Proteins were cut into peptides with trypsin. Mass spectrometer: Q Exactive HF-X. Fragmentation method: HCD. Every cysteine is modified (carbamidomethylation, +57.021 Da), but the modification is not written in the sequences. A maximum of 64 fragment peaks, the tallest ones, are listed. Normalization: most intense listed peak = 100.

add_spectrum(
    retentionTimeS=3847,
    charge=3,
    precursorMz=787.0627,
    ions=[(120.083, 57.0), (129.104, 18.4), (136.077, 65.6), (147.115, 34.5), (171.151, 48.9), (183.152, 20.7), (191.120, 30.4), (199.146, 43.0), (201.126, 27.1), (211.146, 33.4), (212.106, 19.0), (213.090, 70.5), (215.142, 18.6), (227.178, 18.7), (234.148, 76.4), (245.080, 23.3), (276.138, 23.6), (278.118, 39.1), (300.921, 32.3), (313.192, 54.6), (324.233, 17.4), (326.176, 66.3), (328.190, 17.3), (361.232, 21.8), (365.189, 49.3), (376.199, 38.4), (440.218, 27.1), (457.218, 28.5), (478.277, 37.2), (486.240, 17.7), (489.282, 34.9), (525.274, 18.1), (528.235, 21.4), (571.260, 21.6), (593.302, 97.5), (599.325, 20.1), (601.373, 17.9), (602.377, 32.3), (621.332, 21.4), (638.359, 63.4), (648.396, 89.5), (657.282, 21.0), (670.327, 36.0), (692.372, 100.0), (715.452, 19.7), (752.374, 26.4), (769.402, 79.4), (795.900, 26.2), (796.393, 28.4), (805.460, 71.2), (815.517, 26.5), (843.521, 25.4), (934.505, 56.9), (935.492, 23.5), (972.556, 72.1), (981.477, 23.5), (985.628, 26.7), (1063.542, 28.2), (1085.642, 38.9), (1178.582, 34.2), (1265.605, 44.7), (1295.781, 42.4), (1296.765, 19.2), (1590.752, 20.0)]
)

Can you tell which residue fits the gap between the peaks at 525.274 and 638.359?
The distance between the peaks is 113.085, which fits the residue mass of leucine or isoleucine (L/I), 113.084.

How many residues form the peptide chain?
The peptide has 21 residues.

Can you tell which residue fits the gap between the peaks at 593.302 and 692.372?
That is a gap of 99.070, so it matches valine (V) (residue mass 99.068).

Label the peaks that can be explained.
* 147.12 = y1 +K
* 234.15 = y2 +S
* 365.19 = y3 +M
* 478.28 = y4 +L
* 593.30 = y5 +D
* 692.37 = y6 +V
* 805.46 = y7 +L
* 934.51 = y8 +E
* 1063.54 = y9 +E
* 1178.58 = y10 +D
* 1265.61 = y11 +S
* 795.90 = y14^2 +PDL
* 199.15 = b2 +VV
* 313.19 = b3 +N
* 525.27 = b5 +PD
* 638.36 = b6 +L
* 769.40 = b7 +M
* 981.48 = b9 +PD
* 129.10 = y1-H2O
* 621.33 = b6-NH3
* 752.37 = b7-NH3
* 171.15 = a2
* 201.13 = int. LS
* 212.11 = int. NP
* 213.09 = int. PD
* 245.08 = int. DE
* 326.18 = int. PDL
* 328.19 = int. LVD
* 440.22 = int. NPDL
* 457.22 = int. PDLM
* 528.24 = int. PDLSD
* 657.28 = int. PDLSDE

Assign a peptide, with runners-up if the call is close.
- VVNPDLMPDLSDEELVDLMSK	99%

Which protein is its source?
Pyruvate dehydrogenase E1 component subunit alpha (pdhA, A0AAW9K911, Carnobacterium maltaromaticum), residues 34 to 54.